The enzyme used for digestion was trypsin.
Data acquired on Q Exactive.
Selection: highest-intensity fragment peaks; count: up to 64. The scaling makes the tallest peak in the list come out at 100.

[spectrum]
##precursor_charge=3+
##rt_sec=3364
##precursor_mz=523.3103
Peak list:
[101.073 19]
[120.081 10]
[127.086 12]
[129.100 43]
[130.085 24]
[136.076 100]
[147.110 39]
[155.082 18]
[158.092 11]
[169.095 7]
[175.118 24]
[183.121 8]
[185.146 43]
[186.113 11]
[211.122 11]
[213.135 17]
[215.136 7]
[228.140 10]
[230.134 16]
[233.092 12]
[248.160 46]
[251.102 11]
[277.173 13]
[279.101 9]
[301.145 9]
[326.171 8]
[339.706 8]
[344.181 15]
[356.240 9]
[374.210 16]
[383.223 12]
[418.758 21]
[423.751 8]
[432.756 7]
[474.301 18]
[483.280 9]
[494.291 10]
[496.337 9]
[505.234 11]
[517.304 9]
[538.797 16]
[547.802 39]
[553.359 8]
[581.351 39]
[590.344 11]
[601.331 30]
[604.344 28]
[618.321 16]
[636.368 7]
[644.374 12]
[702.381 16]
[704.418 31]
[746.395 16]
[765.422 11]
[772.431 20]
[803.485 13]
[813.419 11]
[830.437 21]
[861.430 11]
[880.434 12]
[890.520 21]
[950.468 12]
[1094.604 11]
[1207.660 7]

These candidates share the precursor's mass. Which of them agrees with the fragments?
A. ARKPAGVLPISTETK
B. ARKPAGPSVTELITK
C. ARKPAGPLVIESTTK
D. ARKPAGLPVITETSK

B, i.e. ARKPAGPSVTELITK. Ion types: b and y; matched: 4 for A, 14 for B, 6 for C and 3 for D.

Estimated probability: 99%
Fragment ions:
| m/z | ion |
|---|---|
| 130.09 | y1-NH3 |
| 211.12 | b2-NH3 |
| 248.16 | y2 |
| 326.17 | int. TEL-H2O |
| 339.71 | b7^2+ |
| 344.18 | int. TEL |
| 356.24 | b3 |
| 383.22 | b8^2+ |
| 423.75 | b9-H2O^2+ |
| 432.76 | b9^2+ |
| 483.28 | b10^2+ |
| 494.29 | y9^2+ |
| 517.30 | prec-H2O^3+ |
| 538.80 | b11-H2O^2+ |
| 547.80 | b11^2+ |
| 553.36 | a6 |
| 581.35 | b6 |
| 604.34 | b12^2+ |
| 704.42 | y6 |
| 803.49 | y7 |
| 890.52 | y8 |
| 1094.60 | b11 |